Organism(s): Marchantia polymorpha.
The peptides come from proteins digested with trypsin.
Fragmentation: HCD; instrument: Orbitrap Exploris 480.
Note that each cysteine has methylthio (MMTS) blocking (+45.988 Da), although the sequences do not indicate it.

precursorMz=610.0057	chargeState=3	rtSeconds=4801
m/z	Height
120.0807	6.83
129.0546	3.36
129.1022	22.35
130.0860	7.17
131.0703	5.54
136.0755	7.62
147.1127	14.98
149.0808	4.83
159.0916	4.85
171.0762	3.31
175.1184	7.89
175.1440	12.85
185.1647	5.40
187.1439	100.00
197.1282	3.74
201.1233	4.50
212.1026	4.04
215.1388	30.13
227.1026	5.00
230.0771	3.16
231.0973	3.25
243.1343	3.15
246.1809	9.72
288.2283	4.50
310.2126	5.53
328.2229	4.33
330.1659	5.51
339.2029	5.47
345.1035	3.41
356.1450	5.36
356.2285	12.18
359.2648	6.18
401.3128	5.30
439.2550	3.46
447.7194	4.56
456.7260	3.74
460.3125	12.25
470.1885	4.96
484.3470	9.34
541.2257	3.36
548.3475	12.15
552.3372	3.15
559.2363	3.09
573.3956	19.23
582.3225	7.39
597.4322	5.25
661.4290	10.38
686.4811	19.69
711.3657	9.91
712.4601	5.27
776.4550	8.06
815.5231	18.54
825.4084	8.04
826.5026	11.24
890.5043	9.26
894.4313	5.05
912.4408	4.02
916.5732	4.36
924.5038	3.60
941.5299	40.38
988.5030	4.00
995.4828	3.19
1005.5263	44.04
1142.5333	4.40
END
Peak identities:
- y1, 147.1127
- y2, 246.1809
- y3, 359.2648
- y4, 460.3125
- y5, 573.3956
- y6, 686.4811
- y7, 815.5231
- y8, 916.5732
- b3, 356.2285
- b5, 582.3225
- b6, 711.3657
- b7, 825.4084
- b8, 912.4408
- b8²⁺, 456.7260
- b10, 1142.5333
- y1-H2O, 129.1022
- y1-NH3, 130.0860
- b3-NH3, 339.2029
- b8-H2O, 894.4313
- b8-H2O²⁺, 447.7194
- b9-H2O, 995.4828
- int(ILT-H2O), 310.2126
- int(ILT), 328.2229
- int(PEE), 356.1450
- int(NPEE), 470.1885
Proposed peptide: KLNPEENSTEILTLVK
Est. probability: 0.99
PTMs: none
Monoisotopic mass: 1826.9989 Da
Precursor mass error: -2.0 ppm
Backbone bonds with an ion: 12 of 15
Measured neutral mass: 1826.995 Da
Order taken from the database: K1-N3, P4-E5